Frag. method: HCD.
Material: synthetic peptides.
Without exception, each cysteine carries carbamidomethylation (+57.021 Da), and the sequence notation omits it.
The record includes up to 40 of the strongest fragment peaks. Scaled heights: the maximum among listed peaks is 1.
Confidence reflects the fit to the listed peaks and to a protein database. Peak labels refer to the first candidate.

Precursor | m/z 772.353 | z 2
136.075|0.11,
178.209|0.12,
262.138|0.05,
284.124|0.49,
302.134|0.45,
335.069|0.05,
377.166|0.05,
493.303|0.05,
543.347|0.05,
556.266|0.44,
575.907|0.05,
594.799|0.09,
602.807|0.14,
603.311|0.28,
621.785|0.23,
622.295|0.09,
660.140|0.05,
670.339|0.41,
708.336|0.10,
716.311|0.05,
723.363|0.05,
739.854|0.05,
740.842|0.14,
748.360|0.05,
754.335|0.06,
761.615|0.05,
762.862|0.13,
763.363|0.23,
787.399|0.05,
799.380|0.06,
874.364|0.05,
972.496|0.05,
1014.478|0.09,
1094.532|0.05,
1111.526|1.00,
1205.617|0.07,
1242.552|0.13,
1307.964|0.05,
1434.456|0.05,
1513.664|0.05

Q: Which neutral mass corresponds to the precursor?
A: 1542.691 Da, which is the difference m/z − 1.00728 multiplied by 2.

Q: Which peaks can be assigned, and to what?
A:
262.138  y2
284.124  b3-H2O
302.134  b3
377.166  y3
556.266  y10++
621.785  y11++
670.339  y6
799.380  y7
874.364  b8
1014.478  y9
1111.526  y10
1242.552  y11

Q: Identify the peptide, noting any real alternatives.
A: {"DSVMPSQEPPVDDK": "99%"}

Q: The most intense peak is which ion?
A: m/z 1111.526: y10, the last 10 residues (PSQEPPVDDK), charge 1+.

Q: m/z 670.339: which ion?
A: At m/z 670.339: y6, corresponding to the last 6 residues (PPVDDK), charge 1+.

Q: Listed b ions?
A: b3 and b8.